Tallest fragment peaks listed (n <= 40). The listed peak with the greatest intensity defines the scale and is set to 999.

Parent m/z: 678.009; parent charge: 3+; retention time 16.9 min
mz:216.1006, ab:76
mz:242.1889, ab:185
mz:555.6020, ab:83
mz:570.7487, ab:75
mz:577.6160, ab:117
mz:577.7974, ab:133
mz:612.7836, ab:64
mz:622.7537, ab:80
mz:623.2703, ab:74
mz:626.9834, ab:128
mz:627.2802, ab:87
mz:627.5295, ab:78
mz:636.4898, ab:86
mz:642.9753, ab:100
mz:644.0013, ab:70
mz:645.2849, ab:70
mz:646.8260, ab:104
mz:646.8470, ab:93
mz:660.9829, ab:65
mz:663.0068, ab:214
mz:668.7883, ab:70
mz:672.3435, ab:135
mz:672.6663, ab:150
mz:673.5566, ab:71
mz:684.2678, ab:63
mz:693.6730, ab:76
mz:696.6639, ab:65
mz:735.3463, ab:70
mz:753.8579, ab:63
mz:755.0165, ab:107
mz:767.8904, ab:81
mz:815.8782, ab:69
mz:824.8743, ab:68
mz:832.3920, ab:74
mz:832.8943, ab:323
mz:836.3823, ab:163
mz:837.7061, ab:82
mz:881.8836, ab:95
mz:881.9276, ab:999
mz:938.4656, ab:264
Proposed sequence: (+57.02)-VLVENEHRGSQTVSYTR
Probability: 0.40
Peak labels: 577.7974: y10^2+, 832.3920: y14^2+, 881.9276: y15^2+, 938.4656: y16^2+, 242.1889: a2, 672.3435: prec-NH3^3+

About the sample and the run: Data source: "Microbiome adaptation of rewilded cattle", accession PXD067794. Source organism: Bos taurus. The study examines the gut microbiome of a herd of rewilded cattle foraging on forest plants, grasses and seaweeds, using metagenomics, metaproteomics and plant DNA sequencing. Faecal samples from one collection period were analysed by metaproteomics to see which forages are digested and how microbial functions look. The peptides result from digestion with trypsin. The measurements were made on timsTOF Pro.